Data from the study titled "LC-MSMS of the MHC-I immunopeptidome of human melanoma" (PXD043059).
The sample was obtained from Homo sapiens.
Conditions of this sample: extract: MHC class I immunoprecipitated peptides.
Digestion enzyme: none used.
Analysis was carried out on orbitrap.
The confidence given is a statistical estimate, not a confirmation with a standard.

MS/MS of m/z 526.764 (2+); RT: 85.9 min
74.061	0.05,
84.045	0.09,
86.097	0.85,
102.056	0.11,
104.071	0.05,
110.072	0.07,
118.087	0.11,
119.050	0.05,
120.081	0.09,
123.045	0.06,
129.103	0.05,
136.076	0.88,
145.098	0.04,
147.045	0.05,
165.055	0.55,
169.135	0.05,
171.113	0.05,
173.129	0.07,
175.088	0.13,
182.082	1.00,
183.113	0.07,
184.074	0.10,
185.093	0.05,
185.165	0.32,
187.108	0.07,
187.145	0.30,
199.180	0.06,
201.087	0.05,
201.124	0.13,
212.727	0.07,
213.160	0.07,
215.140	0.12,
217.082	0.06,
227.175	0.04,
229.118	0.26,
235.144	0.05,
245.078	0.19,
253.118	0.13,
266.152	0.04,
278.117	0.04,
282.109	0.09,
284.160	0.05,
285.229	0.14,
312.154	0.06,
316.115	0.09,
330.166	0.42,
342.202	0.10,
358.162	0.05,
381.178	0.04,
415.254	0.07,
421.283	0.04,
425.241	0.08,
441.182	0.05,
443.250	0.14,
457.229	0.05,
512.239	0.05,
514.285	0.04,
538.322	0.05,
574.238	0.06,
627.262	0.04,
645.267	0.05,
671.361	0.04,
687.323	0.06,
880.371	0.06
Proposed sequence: TLDLIDEAY (0.99)
Modified residues: none
Molecular formula: C47H73N9O18
Theoretical neutral mass: 1051.5074 Da
Backbone bonds with an ion: 6 of 8
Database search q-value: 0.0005
Protein: Large ribosomal subunit protein bL28m (MRPL28, Q13084)
Location: 131-139
Measured neutral mass: 1051.513 Da
Residues whose order the peaks leave open: T1-L2, I5-D6
Fragment annotation:
| m/z | ion |
|---|---|
| 74.061 | a1 |
| 84.045 | immonium E-H2O |
| 86.097 | immonium L/I |
| 102.056 | immonium E |
| 136.076 | immonium Y |
| 182.082 | y1 |
| 187.145 | a2 |
| 199.180 | internal-LI-CO |
| 201.087 | internal-EA |
| 201.124 | internal-LD-CO |
| 215.140 | b2 |
| 217.082 | internal-DE-CO |
| 227.175 | internal-LI |
| 229.118 | internal-LD |
| 245.078 | internal-DE |
| 253.118 | y2 |
| 312.154 | b3-H2O |
| 316.115 | internal-DEA |
| 330.166 | b3 |
| 342.202 | internal-LDL |
| 358.162 | internal-IDE |
| 415.254 | a4 |
| 425.241 | b4-H2O |
| 443.250 | b4 |
| 457.229 | internal-DLID |
| 538.322 | b5-H2O |
| 671.361 | b6 |